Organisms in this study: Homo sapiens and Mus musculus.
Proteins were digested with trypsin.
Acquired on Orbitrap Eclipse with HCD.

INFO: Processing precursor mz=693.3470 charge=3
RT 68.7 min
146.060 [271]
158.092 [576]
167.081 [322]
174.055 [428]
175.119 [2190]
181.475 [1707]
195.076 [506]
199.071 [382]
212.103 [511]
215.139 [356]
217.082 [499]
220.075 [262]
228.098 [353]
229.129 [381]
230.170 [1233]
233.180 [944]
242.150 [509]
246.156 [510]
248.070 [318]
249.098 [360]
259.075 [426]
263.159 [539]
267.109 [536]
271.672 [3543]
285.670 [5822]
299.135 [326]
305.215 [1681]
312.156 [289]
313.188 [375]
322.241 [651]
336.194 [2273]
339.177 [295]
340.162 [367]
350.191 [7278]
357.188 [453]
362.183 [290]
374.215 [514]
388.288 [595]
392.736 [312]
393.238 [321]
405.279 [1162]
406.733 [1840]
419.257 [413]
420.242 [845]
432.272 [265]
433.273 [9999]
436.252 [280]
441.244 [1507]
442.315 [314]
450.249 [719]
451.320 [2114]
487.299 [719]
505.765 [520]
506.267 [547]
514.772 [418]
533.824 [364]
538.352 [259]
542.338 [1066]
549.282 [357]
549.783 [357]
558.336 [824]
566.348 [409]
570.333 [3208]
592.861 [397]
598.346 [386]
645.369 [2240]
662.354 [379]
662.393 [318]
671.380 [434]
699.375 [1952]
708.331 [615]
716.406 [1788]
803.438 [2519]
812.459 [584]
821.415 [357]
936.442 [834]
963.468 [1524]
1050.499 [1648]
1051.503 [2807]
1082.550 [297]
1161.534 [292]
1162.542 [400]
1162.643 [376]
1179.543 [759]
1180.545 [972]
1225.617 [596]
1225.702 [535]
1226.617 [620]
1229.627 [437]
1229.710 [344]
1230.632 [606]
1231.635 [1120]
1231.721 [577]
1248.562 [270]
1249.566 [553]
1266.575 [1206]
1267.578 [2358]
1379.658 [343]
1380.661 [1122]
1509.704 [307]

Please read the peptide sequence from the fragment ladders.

For precursor m/z 693.3470 and charge 3+: neutral mass 2077.019 Da.

Start at 19.018 (water plus a proton) and follow the y series from the C-terminus:
y1 175.119: +156.101 = R
y2 246.156: +71.037 = A
y3 374.215: +128.059 = Q
y4 487.299: +113.084 = L/I
y5 558.336: +71.037 = A
y6 645.369: +87.033 = S
y7 716.406: +71.037 = A
y8 803.438: +87.032 = S
y9 963.468: +160.030 = C(+57.02)
y10 1050.499: +87.031 = S
y11 1179.543: +129.044 = E
y12 1266.575: +87.032 = S
y13 1379.658: +113.083 = L/I
Going from the last y ion to the whole peptide (MH+): 698.37 = a gap (residues unknown)

The b-ion series, read from the N-terminus, with a start of 1.007 (one proton):
b1 433.273: +432.266 = Q with the terminal +304.21
b2 570.333: +137.060 = H
b3 699.375: +129.042 = E
b4 812.459: +113.084 = L/I

We match the spectrum to (+304.21)-QHELSESC(+57.02)SASALQAR, calculated mass 2077.018 Da. Caveat: nothing in these steps tells L from I.

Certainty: 0.99
Explained peaks: 175.119 -> y1+, 246.156 -> y2+, 374.215 -> y3+, 487.299 -> y4+, 558.336 -> y5+, 645.369 -> y6+, 716.406 -> y7+, 803.438 -> y8+, 963.468 -> y9+, 1050.499 -> y10+, 1179.543 -> y11+, 1266.575 -> y12+, 1379.658 -> y13+, 433.273 -> b1+, 570.333 -> b2+, 285.670 -> b2++, 699.375 -> b3+, 350.191 -> b3++, 812.459 -> b4+, 406.733 -> b4++, 450.249 -> b5++, 514.772 -> b6++, 158.092 -> y1-NH3+, 229.129 -> y2-NH3+, 357.188 -> y3-NH3+, 1161.534 -> y11-H2O+, 1248.562 -> y12-H2O+, 441.244 -> b5-H2O++, 505.765 -> b6-H2O++, 549.282 -> b7-H2O++, 708.331 -> b10-H2O++, 405.279 -> a1+, 542.338 -> a2+, 671.380 -> a3+, 199.071 -> internal SE-H2O, 217.082 -> internal SE, 220.075 -> internal SC(+57.02)-CO, 242.150 -> internal LQ, 248.070 -> internal SC(+57.02), 249.098 -> internal HE-H2O, 267.109 -> internal HE, 313.188 -> internal ALQ, 305.215 -> whole tag, 506.267 -> b6-H2O++ iso1, 549.783 -> b7-H2O++ iso1, 1162.542 -> y11-H2O+ iso1, 1180.545 -> y11+ iso1